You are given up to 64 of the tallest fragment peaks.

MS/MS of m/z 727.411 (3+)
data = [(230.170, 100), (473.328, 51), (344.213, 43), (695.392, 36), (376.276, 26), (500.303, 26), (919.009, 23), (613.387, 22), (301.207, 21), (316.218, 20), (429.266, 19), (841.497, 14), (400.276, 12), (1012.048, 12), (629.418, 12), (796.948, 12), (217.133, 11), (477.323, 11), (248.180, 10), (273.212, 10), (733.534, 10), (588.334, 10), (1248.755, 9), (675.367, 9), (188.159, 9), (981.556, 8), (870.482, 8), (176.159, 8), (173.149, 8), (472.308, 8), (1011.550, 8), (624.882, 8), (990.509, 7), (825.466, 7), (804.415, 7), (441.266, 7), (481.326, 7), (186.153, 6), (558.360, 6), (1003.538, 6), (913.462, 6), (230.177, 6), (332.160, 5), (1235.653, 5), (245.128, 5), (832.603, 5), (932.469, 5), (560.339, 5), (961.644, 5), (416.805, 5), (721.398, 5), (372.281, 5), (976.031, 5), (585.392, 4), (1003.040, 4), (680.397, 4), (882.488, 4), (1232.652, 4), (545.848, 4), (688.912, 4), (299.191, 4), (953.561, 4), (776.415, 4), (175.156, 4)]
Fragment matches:
230.170  whole tag
316.218  a1
332.160  internal-PFS
344.213  b1
376.276  y1
416.805  y3(2+)
441.266  b2
481.326  y4(2+)
545.848  y5(2+)
560.339  a3
588.334  b3
624.882  y7(2+)
675.367  b4
680.397  y8-17(2+)
688.912  y8(2+)
733.534  y2
776.415  a5
796.948  y10(2+)
804.415  b5
832.603  y3
870.482  y11(2+)
919.009  y12(2+)
932.469  b6
961.644  y4
1248.755  y7
Shortlist:
  [+229.1629]-NPFSEQGTEEVK[+229.1629]K[+229.1629], 0.99
Modified residues: a TMT 6/10/11-plex tag on the N-terminus, a TMT 6/10/11-plex tag on K12 and a TMT 6/10/11-plex tag on K13
Formula: C88[13C]12H161N20[15N]3O30
From protein: Coiled coil domain containing 88A (Ccdc88a, A0ABK0LW68)
Position in protein: 111-123
Species: Rattus norvegicus
Residues whose order the peaks leave open: G7-T8

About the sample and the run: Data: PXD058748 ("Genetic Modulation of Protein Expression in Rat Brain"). The biological source of the sample is Rattus norvegicus. Recorded for this sample: material: whole brain. Cleavage enzyme: trypsin. Mass spectrometer Orbitrap Fusion, fragmentation HCD.